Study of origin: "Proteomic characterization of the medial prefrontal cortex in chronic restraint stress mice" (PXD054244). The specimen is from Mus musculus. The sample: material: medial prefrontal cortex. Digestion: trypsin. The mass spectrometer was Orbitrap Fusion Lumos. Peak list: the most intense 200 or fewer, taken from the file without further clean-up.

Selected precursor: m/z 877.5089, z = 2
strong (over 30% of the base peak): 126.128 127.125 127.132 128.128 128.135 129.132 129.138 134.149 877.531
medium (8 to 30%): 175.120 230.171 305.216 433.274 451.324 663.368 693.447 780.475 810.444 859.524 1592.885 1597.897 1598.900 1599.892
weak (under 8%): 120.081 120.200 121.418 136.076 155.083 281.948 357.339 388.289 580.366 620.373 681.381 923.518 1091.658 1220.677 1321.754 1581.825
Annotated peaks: 134.15 -> tag reporter | 128.13 -> tag reporter | 129.14 -> tag reporter | 126.13 -> tag reporter | 129.13 -> tag reporter | 127.13 -> tag reporter | 128.14 -> tag reporter | 127.13 -> tag reporter | 175.12 -> y1 | 810.44 -> b4 | 305.22 -> cleaved tag | 663.37 -> b3 | 433.27 -> b1 | 923.52 -> b5 | 1321.75 -> y11 | 1220.68 -> y10 | 1091.66 -> y9 | 120.08 -> immonium F
Rank 1: [TMTpro]-QTEFIITSEILR
ID confidence: firm
Competing matches: n/a
Chemical formula: C73[13C]7H133N17[15N]2O24
Calculated monoisotopic mass: 1752.9946 Da
Explained intensity: 67%
Bond coverage: 6 of 11
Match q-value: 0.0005
Protein match: Tuberin (Tsc2, Q61037)
Location: 35-46
Precursor neutral mass: 1753.003 Da